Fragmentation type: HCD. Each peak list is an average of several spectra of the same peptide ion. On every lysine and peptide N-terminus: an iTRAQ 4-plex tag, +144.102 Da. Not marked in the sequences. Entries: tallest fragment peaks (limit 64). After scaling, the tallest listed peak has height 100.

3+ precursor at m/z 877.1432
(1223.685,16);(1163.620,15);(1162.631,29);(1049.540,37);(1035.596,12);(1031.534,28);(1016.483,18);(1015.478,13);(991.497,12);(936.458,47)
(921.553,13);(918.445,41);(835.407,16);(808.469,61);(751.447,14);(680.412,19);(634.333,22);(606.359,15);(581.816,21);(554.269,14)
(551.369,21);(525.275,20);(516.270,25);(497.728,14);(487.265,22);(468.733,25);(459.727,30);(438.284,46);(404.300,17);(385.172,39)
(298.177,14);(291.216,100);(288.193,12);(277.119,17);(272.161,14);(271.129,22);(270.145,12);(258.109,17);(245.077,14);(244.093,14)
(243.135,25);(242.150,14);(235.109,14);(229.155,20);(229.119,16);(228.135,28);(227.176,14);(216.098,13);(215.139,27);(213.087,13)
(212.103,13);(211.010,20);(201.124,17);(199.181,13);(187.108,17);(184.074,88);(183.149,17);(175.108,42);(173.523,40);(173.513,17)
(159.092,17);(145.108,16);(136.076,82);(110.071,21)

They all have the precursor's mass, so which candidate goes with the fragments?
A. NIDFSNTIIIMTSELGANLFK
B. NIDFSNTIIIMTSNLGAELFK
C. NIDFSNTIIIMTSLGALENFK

Candidate B.

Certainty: 0.99
Identified fragments: tag ion (145.108), LGA internal (242.150), GAE internal (258.109), y1 (291.216), y2 (438.284), b3 (487.265), y3 (551.369), b4 (634.333), y4 (680.412), y5 (751.447), y6 (808.469), b6 (835.407), b7-H2O (918.445), y7 (921.553), b7 (936.458), b8-H2O (1031.534), y8 (1035.596), b8 (1049.540), b9 (1162.631), b9 13C (1163.620), y10 (1223.685)